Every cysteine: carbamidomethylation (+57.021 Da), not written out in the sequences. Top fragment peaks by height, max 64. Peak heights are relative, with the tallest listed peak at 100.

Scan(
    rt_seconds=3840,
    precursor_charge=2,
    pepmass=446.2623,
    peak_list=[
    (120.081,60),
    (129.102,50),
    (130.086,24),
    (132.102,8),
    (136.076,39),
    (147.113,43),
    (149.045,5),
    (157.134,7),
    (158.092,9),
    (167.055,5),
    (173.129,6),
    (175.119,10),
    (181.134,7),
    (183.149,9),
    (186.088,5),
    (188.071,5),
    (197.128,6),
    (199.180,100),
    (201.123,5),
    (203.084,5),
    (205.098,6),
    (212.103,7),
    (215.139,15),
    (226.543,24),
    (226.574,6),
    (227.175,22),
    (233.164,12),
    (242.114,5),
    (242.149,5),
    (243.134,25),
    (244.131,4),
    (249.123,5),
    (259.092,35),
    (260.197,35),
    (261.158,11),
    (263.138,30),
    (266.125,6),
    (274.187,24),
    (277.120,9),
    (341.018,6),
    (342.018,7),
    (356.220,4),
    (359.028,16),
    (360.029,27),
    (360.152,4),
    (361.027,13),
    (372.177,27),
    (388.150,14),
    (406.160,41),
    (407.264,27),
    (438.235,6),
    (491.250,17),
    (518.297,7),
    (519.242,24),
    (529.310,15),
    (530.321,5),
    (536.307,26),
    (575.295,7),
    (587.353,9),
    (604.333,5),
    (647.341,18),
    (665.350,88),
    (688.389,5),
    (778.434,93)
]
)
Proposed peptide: ILEEFIK - 0.40; alternatively IIEEFIK - 0.40; alternatively IIEEFLK - 0.15
I/L variants: identical fragment masses.
Neutral mass: 890.510 Da
Fragment matches, taking the likeliest candidate: [(147.113, "y1 +K"), (260.197, "y2 +I"), (407.264, "y3 +F"), (536.307, "y4 +E"), (665.350, "y5 +E"), (778.434, "y6 +L"), (227.175, "b2 +IL"), (356.220, "b3 +E"), (129.102, "y1-H2O"), (130.086, "y1-NH3"), (518.297, "y4-H2O"), (647.341, "y5-H2O"), (199.180, "a2"), (215.139, "LE-CO internal"), (233.164, "FI-CO internal"), (243.134, "LE internal"), (249.123, "EF-CO internal"), (259.092, "EE internal"), (261.158, "FI internal"), (277.120, "EF internal"), (372.177, "LEE internal"), (388.150, "EEF-H2O internal"), (406.160, "EEF internal"), (519.242, "LEEF internal"), (120.081, "imm F")]

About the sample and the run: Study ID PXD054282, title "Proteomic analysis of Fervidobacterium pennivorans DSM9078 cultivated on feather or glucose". Species of origin: Fervidobacterium pennivorans DSM 9078. The sample: strain: DSM 9078; genome: CP003260. The proteins underwent trypsin digestion. MS used: Orbitrap Exploris 480.